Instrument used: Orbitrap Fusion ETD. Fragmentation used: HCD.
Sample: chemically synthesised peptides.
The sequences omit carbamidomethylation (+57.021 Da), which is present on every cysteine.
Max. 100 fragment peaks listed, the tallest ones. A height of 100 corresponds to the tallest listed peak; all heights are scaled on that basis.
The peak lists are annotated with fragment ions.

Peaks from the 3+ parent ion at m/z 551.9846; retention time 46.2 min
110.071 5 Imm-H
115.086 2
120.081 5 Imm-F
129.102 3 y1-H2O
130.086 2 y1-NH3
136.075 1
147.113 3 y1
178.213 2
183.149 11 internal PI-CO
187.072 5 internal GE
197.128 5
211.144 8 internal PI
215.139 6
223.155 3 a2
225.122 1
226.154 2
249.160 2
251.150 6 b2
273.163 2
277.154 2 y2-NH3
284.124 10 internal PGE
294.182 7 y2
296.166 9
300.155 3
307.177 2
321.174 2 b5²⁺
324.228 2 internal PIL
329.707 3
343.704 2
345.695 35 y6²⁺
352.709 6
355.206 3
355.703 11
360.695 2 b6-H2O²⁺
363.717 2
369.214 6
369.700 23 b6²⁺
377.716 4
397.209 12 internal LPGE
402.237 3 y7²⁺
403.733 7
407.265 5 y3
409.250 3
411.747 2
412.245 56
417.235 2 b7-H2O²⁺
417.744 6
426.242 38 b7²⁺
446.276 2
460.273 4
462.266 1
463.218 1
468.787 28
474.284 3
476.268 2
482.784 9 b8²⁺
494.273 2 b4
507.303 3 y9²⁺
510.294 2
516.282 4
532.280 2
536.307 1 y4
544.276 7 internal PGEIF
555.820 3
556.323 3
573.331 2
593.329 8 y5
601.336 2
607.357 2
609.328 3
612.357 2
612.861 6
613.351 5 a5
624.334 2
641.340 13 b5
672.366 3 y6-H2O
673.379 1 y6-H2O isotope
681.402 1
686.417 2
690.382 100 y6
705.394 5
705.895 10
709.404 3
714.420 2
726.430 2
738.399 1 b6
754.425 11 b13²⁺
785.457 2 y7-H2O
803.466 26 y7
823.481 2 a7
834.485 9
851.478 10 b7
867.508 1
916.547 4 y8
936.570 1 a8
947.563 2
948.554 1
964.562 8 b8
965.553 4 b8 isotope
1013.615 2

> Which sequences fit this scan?
HLKDFPILPGEIFK (almost certain)
Looks chimeric with: EIGELYLPKFSISR (3+), giving 300.155 = b3; 462.266 = y4; 609.328 = y5; 834.485 = y7; 947.563 = y8